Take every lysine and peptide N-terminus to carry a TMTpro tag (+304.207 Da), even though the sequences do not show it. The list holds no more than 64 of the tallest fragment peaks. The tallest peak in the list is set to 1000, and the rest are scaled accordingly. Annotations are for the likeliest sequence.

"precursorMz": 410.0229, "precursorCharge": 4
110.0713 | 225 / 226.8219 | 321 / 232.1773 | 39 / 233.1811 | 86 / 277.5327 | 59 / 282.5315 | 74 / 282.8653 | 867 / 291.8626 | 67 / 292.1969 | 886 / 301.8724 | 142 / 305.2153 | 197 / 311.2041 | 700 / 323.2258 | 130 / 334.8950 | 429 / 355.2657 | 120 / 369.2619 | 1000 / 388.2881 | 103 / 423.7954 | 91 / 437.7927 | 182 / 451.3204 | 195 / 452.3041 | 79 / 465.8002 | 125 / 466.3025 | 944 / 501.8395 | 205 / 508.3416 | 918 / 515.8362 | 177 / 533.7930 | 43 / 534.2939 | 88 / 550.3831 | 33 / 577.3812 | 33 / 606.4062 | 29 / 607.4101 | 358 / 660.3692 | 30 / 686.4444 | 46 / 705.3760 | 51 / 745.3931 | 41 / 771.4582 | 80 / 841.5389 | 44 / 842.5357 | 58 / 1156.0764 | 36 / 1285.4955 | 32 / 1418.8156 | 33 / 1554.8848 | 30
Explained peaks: 451.32: y1, 508.34: y2, 607.41: y3, 369.26: b1^2, 437.79: b2^2, 292.20: b2^3, 466.30: b3^2, 311.20: b3^3, 515.84: b4^2, 110.07: immonium H, 305.22: tag ion
Plausible peptides:
1. KHGVVGK - confident, 98%
PTMs: only the fixed ones | Formula: C56[13C]21H132N14[15N]6O17 | Theoretical neutral mass: 1636.0606 Da | Precursor mass error: +1.2 ppm | Intensity explained: 61% | Backbone bonds with an ion: 6 of 6 | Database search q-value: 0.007 | Precursor neutral mass: 1636.062 Da | Residues the ladder does not order: none

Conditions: enzyme=trypsin. Source instrument: Orbitrap Fusion Lumos.